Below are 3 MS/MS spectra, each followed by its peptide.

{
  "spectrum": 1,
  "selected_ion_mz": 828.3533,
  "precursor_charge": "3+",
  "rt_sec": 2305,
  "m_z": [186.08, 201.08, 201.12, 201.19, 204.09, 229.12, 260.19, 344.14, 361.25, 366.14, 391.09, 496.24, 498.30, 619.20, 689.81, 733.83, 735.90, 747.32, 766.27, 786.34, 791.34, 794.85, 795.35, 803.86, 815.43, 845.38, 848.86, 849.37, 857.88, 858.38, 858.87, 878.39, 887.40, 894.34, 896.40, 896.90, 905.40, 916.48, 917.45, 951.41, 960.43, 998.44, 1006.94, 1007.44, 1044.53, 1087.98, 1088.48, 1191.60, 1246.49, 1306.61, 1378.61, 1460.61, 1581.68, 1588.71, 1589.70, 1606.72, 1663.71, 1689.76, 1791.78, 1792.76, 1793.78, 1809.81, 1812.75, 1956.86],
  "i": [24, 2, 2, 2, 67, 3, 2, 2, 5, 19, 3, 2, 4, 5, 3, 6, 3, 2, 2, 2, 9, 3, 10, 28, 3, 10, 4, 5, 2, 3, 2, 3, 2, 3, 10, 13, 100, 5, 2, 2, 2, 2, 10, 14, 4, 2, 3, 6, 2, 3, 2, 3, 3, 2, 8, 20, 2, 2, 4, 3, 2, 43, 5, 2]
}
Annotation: 260.19 = y2 +LK | 361.25 = y3 +T | 498.30 = y4 +H | 1378.61 = y11 | 689.81 = y11 2+ | 747.32 = y12 2+ +D | 229.12 = b2 +LD | 344.14 = b3 +D | 619.20 = b5 +C[+57.0215]D | 766.27 = b6 +F | 894.34 = b7 +Q | 1246.49 = b10 +TNH | 1460.61 = b12 +TL | 201.12 = a2 | 186.08 = HexNAc-H2O | 204.09 = HexNAc | 366.14 = HexHexNAc | 803.86 = Y0 2+ | 905.40 = Y1 2+ | 1006.94 = Y2 2+ | 1087.98 = Y3 2+ | 1606.72 = Y0 | 1809.81 = Y1 | 391.09 = int. DDC[+57.0215] | 1007.44 = Y2 2+ isotope | 1088.48 = Y3 2+ isotope
Sequence: LDDC[+57.0215]DFQTN[+876.3223]HTLK
ID confidence: strong
Mods: carbamidomethylation on C4 and an N-glycan of composition HexNAc2Hex2Fuc1 on N9
Elemental formula: C101H159N21O49S
Calculated mass: 2482.0316 Da

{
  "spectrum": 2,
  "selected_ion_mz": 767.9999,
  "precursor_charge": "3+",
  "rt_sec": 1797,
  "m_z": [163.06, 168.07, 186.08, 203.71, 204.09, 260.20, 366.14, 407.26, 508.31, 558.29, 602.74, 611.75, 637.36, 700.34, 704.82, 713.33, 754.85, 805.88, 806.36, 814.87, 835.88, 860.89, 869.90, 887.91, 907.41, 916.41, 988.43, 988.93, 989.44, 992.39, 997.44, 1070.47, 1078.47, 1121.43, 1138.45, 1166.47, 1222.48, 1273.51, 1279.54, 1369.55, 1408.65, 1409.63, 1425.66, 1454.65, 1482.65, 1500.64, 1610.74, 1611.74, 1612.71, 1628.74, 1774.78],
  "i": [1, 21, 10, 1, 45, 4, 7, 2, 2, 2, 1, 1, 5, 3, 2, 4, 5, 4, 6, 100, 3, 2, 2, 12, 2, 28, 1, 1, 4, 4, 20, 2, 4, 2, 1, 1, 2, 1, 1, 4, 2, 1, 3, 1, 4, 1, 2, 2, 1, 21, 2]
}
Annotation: 260.20 = y2 +LK | 407.26 = y3 +F | 508.31 = y4 +T | 637.36 = y5 +E | 1166.47 = b10 | 1279.54 = b11 +L | 168.07 = HexNAc-2H2O | 186.08 = HexNAc-H2O | 204.09 = HexNAc | 366.14 = HexHexNAc | 713.33 = Y0 2+ | 814.87 = Y1 2+ | 887.91 = Y1+Fuc 2+ | 916.41 = Y2 2+ | 989.44 = Y2+Fuc 2+ | 997.44 = Y3 2+ | 1078.47 = Y4 2+ | 1425.66 = Y0 | 1628.74 = Y1 | 1774.78 = Y1+Fuc
Sequence: NDRN[+876.3223]SSDETFLK
ID confidence: strong
Mods: an N-glycan of composition HexNAc2Hex2Fuc1 on N4
Elemental formula: C92H148N20O48
Calculated mass: 2300.9755 Da

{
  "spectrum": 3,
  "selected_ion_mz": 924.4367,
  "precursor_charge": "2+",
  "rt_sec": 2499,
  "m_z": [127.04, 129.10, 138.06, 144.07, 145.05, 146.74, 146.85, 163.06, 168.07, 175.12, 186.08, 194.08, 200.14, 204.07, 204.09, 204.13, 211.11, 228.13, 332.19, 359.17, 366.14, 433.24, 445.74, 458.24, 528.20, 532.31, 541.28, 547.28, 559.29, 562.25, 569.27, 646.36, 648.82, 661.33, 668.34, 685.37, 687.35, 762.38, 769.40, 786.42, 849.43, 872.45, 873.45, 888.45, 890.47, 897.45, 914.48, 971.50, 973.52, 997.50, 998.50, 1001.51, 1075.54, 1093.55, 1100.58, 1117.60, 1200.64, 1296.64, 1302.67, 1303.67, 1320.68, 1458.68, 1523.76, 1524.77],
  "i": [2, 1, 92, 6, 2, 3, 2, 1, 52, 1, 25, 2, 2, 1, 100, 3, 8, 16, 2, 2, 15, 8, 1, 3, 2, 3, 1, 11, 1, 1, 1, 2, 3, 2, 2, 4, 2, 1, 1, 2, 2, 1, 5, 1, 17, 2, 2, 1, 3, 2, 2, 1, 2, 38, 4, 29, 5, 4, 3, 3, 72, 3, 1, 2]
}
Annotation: 204.13 = y2 +GK | 332.19 = y3 +Q | 433.24 = y4 +T | 532.31 = y5 +V | 646.36 = y6 +N | 890.47 = y8 +PF | 445.74 = y8 2+ | 228.13 = b2 +VQ | 685.37 = b6 | 786.42 = b7 +T | 914.48 = b8 +Q | 971.50 = b9 +G | 129.10 = y1-H2O | 873.45 = y8-NH3 | 1001.51 = y9-NH3 | 211.11 = b2-NH3 | 569.27 = b5-NH3 | 668.34 = b6-NH3 | 769.40 = b7-NH3 | 897.45 = b8-NH3 | 200.14 = a2 | 138.06 = HexNAc fragment | 144.07 = HexNAc fragment | 168.07 = HexNAc-2H2O | 186.08 = HexNAc-H2O | 204.09 = HexNAc | 366.14 = HexHexNAc | 528.20 = Hex2HexNAc | 1117.60 = Y0 | 1320.68 = Y1 | 1523.76 = Y2 | 359.17 = int. PFN | 458.24 = int. PFNV | 687.35 = int. PFNVTQ | 1524.77 = Y2 isotope
Sequence: VQPFN[+730.2644]VTQGK
ID confidence: strong
Mods: an N-glycan of composition HexNAc2Hex2 on N5
Elemental formula: C78H126N16O35
Calculated mass: 1846.8572 Da

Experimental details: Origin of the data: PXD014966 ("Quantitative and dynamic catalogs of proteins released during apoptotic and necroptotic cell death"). The sample under study is from Homo sapiens. Sample conditions: time: 7 h; method: label-free. Proteins were cut into peptides with trypsin. Ion dissociation was performed by HCD.